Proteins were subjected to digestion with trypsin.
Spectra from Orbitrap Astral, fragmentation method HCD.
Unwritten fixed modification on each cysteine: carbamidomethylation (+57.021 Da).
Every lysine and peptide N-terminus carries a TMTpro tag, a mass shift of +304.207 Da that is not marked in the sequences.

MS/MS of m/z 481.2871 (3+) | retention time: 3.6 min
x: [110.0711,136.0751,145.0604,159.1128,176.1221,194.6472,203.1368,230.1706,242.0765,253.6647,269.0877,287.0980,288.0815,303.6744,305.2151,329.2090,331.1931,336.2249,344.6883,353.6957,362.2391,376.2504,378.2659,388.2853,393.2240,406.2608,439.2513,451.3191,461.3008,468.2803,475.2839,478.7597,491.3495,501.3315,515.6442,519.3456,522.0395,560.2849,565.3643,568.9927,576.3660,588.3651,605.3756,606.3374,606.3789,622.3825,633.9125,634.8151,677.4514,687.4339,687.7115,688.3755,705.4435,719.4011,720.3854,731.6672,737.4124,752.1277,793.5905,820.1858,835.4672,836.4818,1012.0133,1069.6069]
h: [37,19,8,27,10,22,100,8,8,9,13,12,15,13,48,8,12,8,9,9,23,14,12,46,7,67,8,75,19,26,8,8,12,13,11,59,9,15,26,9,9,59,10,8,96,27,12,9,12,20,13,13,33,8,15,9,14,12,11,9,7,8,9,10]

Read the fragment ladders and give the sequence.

The precursor at m/z 481.2871, charge 3+, has a neutral mass of 1440.839 Da.

y series from the C-terminal end, starting value H2O + H+ (19.018):
y1 451.3191: +432.3013 = K(+304.21)
y2 565.3643: +114.0452 = N
y3 622.3825: +57.0182 = G
y4 737.4124: +115.0299 = D
y5 836.4818: +99.0694 = V
From: last y ion; to: whole peptide (MH+); difference: 605.36 = an unassigned stretch

The b-ion series, read from the N-terminus, with a start of 1.007 (one proton):
b1 406.2608: +405.2535 = T with the terminal +304.21
b2 519.3456: +113.0848 = L/I
b3 606.3789: +87.0333 = S
b4 705.4435: +99.0646 = V

TISVDGNK matches; calculated mass 1440.843 Da. Telling L from I takes more than these masses.

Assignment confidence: 99%
Peak labels: y1 at 451.32 | y2 at 565.36 | y3 at 622.38 | y4 at 737.41 | y5 at 836.48 | b1 at 406.26 | b2 at 519.35 | b3 at 606.38 | b4 at 705.44 | y4-H2O at 719.40 | y4-NH3 at 720.39 | b2-H2O at 501.33 | b3-H2O at 588.37 | b4-H2O at 687.43 | a1 at 378.27 | a2 at 491.35 | a4 at 677.45 | precursor-H2O 3+ at 475.28 | int. DGN at 287.10 | whole tag at 305.22